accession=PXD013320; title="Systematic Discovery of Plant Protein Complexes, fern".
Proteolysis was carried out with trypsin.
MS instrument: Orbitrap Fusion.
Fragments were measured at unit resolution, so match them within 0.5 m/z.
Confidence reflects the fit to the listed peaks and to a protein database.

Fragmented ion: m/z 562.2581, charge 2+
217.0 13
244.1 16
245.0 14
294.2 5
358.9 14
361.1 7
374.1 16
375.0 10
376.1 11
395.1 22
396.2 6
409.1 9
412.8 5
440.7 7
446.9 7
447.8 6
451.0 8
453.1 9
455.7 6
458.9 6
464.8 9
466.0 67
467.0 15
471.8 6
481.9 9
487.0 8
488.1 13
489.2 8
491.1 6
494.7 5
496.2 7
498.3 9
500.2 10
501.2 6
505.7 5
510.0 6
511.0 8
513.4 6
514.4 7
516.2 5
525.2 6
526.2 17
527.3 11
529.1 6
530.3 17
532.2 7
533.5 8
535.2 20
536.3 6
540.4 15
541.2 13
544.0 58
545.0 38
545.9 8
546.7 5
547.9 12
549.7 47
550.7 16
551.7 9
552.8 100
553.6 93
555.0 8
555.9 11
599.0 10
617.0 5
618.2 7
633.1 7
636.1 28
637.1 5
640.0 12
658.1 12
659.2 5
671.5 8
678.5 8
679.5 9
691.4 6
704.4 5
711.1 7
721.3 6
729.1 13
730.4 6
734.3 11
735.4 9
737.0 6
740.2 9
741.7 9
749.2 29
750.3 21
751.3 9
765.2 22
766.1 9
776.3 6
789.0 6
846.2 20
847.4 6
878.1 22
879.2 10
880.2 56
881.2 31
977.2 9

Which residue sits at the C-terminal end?
Lysine, symbol K.

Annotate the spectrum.
y3 = 395.1, y4 = 466.0, y6 = 636.1, y7 = 765.2, y8 = 880.2, b3 = 358.9, b4 = 488.1, b6 = 658.1, b7 = 729.1, b9 = 977.2, y6-H2O = 618.2, b6-H2O = 640.0, b7-H2O = 711.1, precursor-H2O²⁺ = 552.8, y3 M+1 = 396.2, y4 M+1 = 467.0, y6 M+1 = 637.1, b6 M+1 = 659.2, y7 M+1 = 766.1, y8 M+1 = 881.2

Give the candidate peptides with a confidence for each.
GWDEGIATM[+15.9949]K
P(correct): 99%

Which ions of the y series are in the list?
y3, y4, y6, y7 and y8.

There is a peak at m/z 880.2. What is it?
mz=880.2; ion=y8; description=the last 8 residues (DEGIATMK), charge 1+

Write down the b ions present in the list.
b3, b4, b6, b7 and b9.

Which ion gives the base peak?
The ion at m/z 552.8 is precursor-H2O²⁺, corresponding to the whole peptide after loss of water.